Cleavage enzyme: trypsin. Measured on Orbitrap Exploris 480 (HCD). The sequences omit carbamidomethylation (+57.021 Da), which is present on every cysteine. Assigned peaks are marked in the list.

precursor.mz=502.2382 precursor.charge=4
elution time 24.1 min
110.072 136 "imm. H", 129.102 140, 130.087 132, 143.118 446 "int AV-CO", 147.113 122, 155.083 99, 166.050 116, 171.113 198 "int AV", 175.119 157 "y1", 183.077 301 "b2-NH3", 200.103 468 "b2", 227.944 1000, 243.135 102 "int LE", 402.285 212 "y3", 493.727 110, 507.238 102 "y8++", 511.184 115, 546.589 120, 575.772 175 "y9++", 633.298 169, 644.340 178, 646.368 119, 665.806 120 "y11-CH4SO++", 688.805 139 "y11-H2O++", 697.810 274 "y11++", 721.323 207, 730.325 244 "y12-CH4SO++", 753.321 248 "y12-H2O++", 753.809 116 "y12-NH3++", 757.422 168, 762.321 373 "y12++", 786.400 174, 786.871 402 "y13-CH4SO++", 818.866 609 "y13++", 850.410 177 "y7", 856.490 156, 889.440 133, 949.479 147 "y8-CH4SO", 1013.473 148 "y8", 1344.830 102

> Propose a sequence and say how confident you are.
AQAVLEEDHYGM(ox)EDVKR (confidence 99%)

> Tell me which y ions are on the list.
y1, y3, y7, y8, y9, y11, y12 and y13.

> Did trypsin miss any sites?
n = 1; after K16.